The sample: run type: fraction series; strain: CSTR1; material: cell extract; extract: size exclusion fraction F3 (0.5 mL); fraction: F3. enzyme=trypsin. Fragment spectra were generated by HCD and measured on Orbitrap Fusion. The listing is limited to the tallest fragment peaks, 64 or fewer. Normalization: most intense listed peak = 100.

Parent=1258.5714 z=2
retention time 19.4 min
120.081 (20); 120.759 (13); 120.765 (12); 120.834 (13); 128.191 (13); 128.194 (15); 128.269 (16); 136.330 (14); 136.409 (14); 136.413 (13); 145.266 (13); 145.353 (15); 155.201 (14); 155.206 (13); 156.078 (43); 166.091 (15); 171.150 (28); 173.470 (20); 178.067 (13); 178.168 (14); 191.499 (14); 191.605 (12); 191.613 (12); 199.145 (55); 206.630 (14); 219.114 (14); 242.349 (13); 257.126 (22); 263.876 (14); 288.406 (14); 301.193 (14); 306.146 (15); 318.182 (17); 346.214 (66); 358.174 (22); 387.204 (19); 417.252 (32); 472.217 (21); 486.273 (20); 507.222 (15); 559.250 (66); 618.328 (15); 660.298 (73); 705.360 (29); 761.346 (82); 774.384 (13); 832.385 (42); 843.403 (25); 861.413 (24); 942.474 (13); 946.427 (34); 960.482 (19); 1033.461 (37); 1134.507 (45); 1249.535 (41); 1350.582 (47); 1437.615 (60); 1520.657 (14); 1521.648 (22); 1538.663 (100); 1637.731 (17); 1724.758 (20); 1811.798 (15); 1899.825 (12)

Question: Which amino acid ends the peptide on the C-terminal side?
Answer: Histidine (H)

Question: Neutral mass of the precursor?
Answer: 2515.128 Da. Working: subtract the proton mass 1.00728 from the m/z, then multiply by 2.

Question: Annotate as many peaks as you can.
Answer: 156.08 [y1 +H], 257.13 [y2 +T], 358.17 [y3 +T], 472.22 [y4 +N], 559.25 [y5 +S], 660.30 [y6 +T], 761.35 [y7 +T], 832.39 [y8 +A], 946.43 [y9 +N], 1033.46 [y10 +S], 1134.51 [y11 +T], 1249.54 [y12 +D], 1350.58 [y13 +T], 1437.62 [y14 +S], 1538.66 [y15 +T], 1637.73 [y16 +V], 1724.76 [y17 +S], 1811.80 [y18 +S], 199.15 [b2 +VV], 346.21 [b3 +F], 417.25 [b4 +A], 618.33 [b6 +SN], 705.36 [b7 +S], 1520.66 [y15-18], 1521.65 [y15-17], 486.27 [b5-18], 774.38 [b8-18], 861.41 [b9-18], 960.48 [b10-18], 171.15 [a2], 219.11 [int. FA], 306.15 [int. FAS], 318.18 [int. VFA], 120.08 [immonium F]

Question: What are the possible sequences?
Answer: VVFASNSSSVTSTDTSNATTSNTTH - near certain

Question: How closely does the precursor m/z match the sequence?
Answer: With a calculated m/z of 1258.5728, the error comes to -1.1 ppm.

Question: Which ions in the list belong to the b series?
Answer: b2, b3, b4, b6 and b7.

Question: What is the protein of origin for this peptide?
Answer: S-layer protein (KsCSTR_09970, A0A6G7GLF5, Kuenenia stuttgartiensis), residues 932 to 956.

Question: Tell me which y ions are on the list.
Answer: y1, y2, y3, y4, y5, y6, y7, y8, y9, y10, y11, y12, y13, y14, y15, y16, y17 and y18.